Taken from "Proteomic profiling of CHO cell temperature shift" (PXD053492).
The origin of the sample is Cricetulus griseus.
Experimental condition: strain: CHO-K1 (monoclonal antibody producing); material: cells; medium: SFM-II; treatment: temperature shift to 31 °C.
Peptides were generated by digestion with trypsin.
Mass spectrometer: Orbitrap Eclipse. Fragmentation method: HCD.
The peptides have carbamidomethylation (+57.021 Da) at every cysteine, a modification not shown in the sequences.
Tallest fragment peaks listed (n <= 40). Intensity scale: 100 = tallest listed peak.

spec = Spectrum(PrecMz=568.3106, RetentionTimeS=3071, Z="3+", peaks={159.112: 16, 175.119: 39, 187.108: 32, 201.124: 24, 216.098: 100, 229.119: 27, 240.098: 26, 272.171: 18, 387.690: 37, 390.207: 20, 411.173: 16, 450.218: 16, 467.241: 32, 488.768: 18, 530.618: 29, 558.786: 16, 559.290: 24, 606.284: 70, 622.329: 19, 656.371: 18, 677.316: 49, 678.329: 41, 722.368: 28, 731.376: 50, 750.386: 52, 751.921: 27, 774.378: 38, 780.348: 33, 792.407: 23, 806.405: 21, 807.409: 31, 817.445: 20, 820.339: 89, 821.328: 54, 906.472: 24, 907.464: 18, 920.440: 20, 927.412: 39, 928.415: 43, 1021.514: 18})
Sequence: LKEQLDALEKETASK
Posterior probability: 0.60
Marked peaks: {"792.407": "y(7)", "488.768": "y(9)^2 +AL", "731.376": "y(13)^2", "530.618": "y(14)^3 +K", "722.368": "y(13)-18^2"}
Looks chimeric with: ILDHGEDFPASETNR [z=3] - y(1) 175.119, y(3) 390.207, y(5) 606.284, y(7) 774.378, b(7) 780.348